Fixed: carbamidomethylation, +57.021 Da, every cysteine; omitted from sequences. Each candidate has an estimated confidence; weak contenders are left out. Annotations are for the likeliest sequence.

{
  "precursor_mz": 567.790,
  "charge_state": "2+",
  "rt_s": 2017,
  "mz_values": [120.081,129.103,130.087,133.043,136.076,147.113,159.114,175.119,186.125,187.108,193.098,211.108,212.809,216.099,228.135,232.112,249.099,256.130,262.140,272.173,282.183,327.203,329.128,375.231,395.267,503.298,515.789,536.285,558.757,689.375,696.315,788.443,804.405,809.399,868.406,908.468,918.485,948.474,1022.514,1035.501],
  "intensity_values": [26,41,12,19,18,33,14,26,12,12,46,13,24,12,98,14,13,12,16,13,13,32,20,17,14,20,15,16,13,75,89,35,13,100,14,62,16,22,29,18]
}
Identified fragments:
175.12 y_1
503.30 y_4
689.38 y_5
788.44 y_6
948.47 y_7
1035.50 y_8
187.11 b_2
329.13 b_3-H2O
159.11 a_2
133.04 imm C(cam)
Peptide matches:
1. VSCVWQTVR - near certain, 99%
Mods: only the fixed ones
Molecular formula: C49H79N15O14S
Calculated monoisotopic mass: 1133.5652 Da
Explained intensity: 24%

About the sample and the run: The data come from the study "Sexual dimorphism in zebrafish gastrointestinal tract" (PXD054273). The sample originates from Danio rerio. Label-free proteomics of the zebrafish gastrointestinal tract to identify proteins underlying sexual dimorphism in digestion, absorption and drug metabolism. Sample conditions: material: gastrointestinal tract. The peptides come from proteins digested with trypsin. Acquisition details: instrument Q Exactive HF, fragmentation HCD.